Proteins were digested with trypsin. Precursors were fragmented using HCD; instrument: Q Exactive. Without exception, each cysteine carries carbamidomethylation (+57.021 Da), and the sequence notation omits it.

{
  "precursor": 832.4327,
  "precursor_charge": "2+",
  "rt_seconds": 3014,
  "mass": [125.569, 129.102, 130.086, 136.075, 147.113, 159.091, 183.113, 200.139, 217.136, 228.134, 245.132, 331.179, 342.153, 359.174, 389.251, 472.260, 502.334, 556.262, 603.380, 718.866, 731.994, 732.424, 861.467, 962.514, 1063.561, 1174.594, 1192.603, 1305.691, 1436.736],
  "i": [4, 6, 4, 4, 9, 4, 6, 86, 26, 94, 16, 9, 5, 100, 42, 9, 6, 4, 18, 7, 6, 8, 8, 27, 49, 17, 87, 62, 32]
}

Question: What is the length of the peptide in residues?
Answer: Residues: 13.

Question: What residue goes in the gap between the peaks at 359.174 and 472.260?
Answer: The distance between the peaks is 113.086, which fits the residue mass of leucine or isoleucine (L/I), 113.084.

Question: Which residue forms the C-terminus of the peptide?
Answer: Residue: lysine (K).

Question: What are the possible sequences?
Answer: NLMIETTEETIK(gg)K
Reliability: 99%
Also possible: -

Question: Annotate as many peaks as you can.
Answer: y1-H2O = 129.102, y1-NH3 = 130.086, y1 = 147.113, a2 = 200.139, internal-LM-CO = 217.136, b2 = 228.134, internal-LM = 245.132, a3 = 331.179, b3 = 359.174, y2 = 389.251, b4 = 472.260, y3 = 502.334, y4 = 603.380, y11++ = 718.866, y5 = 732.424, y6 = 861.467, y7 = 962.514, y8 = 1063.561, y9-H2O = 1174.594, y9 = 1192.603, y10 = 1305.691, y11 = 1436.736

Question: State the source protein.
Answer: RNA-binding protein 47 (Rbm47, Q91WT8), residues 252 to 264.

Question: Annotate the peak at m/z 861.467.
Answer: The ion y6 gives the peak at m/z 861.467; it corresponds to the last 6 residues (EETIKK), charge 1+.

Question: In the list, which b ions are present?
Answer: b2, b3 and b4.

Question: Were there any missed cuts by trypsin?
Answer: Zero.